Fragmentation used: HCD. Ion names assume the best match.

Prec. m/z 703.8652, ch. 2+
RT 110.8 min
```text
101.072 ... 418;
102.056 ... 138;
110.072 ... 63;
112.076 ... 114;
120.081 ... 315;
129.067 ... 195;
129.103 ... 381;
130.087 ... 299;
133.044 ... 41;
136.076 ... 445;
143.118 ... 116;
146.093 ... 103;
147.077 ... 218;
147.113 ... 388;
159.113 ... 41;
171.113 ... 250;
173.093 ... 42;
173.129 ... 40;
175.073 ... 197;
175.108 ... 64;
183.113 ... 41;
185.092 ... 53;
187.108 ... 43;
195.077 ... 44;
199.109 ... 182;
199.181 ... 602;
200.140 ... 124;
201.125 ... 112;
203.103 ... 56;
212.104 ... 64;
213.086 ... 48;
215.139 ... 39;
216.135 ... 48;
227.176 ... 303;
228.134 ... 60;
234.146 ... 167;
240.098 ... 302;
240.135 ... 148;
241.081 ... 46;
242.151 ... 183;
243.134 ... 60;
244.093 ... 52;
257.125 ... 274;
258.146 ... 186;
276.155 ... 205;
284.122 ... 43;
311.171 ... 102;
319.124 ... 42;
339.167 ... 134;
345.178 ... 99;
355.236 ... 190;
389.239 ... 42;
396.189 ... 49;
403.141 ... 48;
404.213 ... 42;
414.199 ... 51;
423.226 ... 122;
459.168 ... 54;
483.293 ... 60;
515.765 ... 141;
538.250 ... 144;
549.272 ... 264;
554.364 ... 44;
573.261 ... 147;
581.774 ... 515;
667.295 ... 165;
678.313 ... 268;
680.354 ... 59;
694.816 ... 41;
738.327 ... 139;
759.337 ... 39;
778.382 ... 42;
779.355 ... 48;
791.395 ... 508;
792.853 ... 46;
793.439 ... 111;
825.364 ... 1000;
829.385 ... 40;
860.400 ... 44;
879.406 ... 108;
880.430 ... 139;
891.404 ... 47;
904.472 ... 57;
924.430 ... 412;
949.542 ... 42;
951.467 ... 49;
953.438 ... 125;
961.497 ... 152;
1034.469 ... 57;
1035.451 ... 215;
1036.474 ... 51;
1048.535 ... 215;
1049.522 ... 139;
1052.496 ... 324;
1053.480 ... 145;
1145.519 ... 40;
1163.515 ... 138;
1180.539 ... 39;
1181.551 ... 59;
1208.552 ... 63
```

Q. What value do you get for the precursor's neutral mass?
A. 1405.716 Da, the result of (m/z minus 1.00728) times 2.

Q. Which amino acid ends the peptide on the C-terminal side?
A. Residue: lysine (K).

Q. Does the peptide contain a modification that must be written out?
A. Modifications to report: none.

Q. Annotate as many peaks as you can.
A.
101.072  Q immonium
102.056  E immonium
120.081  F immonium
129.103  y1-H2O
130.087  y1-NH3
147.113  y1
199.181  a2
227.176  b2
258.146  y2-H2O
276.155  y2
355.236  b3
423.226  y3
483.293  b4
538.250  y4
581.774  y10-H2O^2+
667.295  y5
738.327  y6
825.364  y7
924.430  y8
1034.469  y9-H2O
1035.451  y9-NH3
1052.496  y9
1163.515  y10-NH3
1180.539  y10

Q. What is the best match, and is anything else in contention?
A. LLQQVSAEDFEK
Match confidence: 0.99
Competing matches: none found

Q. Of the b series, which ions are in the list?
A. b2, b3 and b4.

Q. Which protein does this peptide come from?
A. Dedicator of cytokinesis protein 8 (DOCK8, Q8NF50), residues 213 to 224.

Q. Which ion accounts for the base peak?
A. m/z 825.364 is due to y7, that is, the last 7 residues (SAEDFEK), charge 1+.

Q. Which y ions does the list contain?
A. y1, y2, y3, y4, y5, y6, y7, y8, y9 and y10.